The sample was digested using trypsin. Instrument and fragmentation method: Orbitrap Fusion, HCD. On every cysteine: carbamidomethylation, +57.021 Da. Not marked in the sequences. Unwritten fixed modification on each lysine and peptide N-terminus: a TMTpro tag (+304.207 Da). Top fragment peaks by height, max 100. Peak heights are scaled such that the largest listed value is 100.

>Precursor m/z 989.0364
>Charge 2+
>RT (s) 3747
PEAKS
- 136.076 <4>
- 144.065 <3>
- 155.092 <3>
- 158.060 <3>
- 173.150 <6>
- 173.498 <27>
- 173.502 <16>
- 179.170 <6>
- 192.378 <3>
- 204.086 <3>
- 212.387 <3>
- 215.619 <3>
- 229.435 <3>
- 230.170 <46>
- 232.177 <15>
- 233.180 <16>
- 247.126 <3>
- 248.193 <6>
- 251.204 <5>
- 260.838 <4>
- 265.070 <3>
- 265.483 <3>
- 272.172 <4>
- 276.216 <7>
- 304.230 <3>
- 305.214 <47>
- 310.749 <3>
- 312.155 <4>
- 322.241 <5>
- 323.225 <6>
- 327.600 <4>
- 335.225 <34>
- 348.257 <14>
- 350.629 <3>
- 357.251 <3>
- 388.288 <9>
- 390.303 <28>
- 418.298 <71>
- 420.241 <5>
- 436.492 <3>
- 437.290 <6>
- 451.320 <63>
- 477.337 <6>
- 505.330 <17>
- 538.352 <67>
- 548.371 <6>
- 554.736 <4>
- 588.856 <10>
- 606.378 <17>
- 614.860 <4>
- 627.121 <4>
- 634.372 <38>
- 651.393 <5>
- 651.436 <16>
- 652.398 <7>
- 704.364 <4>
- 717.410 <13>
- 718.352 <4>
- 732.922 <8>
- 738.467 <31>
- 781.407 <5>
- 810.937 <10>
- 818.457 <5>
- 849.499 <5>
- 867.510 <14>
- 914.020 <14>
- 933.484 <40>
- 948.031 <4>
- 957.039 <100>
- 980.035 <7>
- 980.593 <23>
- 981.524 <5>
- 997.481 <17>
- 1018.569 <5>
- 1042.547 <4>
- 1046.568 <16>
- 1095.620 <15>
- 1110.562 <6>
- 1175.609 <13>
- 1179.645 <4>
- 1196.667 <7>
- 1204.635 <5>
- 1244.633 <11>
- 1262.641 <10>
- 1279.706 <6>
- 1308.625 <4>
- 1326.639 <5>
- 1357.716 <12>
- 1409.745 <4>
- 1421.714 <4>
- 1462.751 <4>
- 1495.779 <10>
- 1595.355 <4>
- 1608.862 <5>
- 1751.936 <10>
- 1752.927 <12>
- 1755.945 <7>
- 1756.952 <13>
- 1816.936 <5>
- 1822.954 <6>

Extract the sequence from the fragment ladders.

The uncharged mass of the precursor at m/z 989.0364 (2+) is 1976.058 Da.

Reading from the C-terminal end, the y series starts at water plus a proton (19.018):
y1 451.320: +432.302 = K(+304.21)
y2 538.352: +87.032 = S
y3 651.436: +113.084 = L/I
y4 738.467: +87.031 = S
y5 867.510: +129.043 = E
y6 980.593: +113.083 = L/I
y7 1095.620: +115.027 = D
y8 1196.667: +101.047 = T
What is left from the last y ion to MH+: 780.40 = residues left unassigned

b ladder from the N-terminus, baseline proton = 1.007:
b1 418.298: +417.291 = L/I with the terminal +304.21
b2 505.330: +87.032 = S
b3 634.372: +129.042 = E
b4 781.407: +147.035 = M(+15.99)
b6 997.481: +216.074 = possibly D + T, or E + S
b7 1110.562: +113.081 = L/I
b9 1326.639: +216.077 = possibly D + T, or E + S
From the end of the b ladder to the whole peptide (MH+, less water): 632.42 = residues left unassigned

This spectrum was matched to LSEM[Oxidation]TDLESISK, which has a computed mass of 1976.063 Da. The mass differences alone cannot distinguish L from I.

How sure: very high, 99%
Peak assignments:
305.21 tag ion
390.30 a1
418.30 b1
451.32 y1
477.34 a2
505.33 b2
538.35 y2
606.38 a3
634.37 b3
651.44 y3
717.41 b4-CH4SO
738.47 y4
781.41 b4
818.46 b5-CH4SO
849.50 y5-H2O
867.51 y5
933.48 b6-CH4SO
957.04 precursor-CH4SO++
980.04 precursor-H2O++
980.59 y6
997.48 b6
1046.57 b7-CH4SO
1095.62 y7
1110.56 b7
1175.61 b8-CH4SO
1179.65 y8-NH3
1196.67 y8
1262.64 b9-CH4SO
1279.71 y9-CH4SO
1308.63 b9-H2O
1326.64 b9
1421.71 b10-H2O
1462.75 b11-CH4SO
1495.78 y11-CH4SO